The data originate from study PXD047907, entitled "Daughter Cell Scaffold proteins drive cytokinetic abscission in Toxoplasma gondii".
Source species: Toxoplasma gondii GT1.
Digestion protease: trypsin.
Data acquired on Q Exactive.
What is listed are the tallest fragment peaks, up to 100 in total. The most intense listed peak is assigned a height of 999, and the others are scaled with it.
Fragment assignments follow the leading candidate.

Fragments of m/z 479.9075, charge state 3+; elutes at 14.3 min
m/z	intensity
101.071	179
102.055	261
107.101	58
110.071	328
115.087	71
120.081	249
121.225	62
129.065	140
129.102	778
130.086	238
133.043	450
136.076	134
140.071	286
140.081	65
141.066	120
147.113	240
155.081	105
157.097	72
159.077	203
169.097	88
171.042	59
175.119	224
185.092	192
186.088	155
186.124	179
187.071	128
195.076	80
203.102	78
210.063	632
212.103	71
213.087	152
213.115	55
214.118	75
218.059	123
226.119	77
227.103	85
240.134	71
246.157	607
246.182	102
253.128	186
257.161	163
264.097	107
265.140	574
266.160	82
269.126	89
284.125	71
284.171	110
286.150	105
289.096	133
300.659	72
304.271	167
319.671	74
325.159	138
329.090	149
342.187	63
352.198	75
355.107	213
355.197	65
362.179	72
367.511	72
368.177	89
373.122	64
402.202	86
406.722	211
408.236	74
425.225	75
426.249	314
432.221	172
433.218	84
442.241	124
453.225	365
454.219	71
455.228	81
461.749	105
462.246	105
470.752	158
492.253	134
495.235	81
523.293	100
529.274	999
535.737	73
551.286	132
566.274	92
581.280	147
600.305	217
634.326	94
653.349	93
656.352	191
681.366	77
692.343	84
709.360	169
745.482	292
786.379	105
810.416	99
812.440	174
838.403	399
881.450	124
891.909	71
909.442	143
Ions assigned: y1 +R at 175.12; y2 +A at 246.16; y4 +AD at 432.22; y5 +P at 529.27; y5++ at 265.14; y6 +A at 600.31; y6++ at 300.66; y8 +GE at 786.38; b2 +ER at 286.15; b5 +PPA at 551.29; b7 +TG at 709.36; b8 +E at 838.40; b9 +A at 909.44; b9++ at 455.23; b2-NH3 at 269.13; b4-H2O at 462.25; b6-H2O at 634.33; b7-NH3 at 692.34; b10-NH3++ at 495.24; a1 at 102.06; a7 at 681.37; a9 at 881.45; internal-APA at 240.13; internal-PAD at 284.13
Likeliest peptide: ERPPATGEAPADAR
Confidence in the match: 99%
Lower-ranked matches: none close
Modified residues: none | Molecular formula: C59H96N20O22 | Theoretical neutral mass: 1436.7008 Da | Precursor mass error: -0.1 ppm | Share of listed intensity explained: 31% | Backbone bonds with an ion: 9 of 13 | Protein: inorganic diphosphatase (TGGT1_283830, S7W2U3) | Protein positions: 462-475